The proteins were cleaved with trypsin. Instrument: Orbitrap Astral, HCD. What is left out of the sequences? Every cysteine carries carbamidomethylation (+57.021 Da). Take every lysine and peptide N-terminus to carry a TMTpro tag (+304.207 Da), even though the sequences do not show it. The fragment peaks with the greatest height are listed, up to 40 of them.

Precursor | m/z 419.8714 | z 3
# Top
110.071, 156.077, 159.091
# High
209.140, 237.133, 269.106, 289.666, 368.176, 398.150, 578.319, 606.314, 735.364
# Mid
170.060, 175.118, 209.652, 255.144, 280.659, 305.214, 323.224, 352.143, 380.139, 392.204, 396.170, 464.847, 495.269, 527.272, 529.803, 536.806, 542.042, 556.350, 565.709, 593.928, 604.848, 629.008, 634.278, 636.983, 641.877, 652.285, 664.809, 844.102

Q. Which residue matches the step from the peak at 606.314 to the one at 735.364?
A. The residue mass of glutamate (E) is 129.043, which matches the gap of 129.050.

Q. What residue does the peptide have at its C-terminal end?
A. Residue: histidine (H).

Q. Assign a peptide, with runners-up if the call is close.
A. DWEMHVH
Match probability: 0.95

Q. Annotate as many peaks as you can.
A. 110.071 is immonium H | 156.077 is y1 | 159.091 is immonium W | 237.133 is y2-18 | 255.144 is y2 | 269.106 is int MH | 305.214 is whole tag | 368.176 is int MHV | 380.139 is int EMH-18 | 392.204 is y3 | 398.150 is int EMH | 578.319 is a2 | 606.314 is b2 | 634.278 is y5-18 | 652.285 is y5 | 735.364 is b3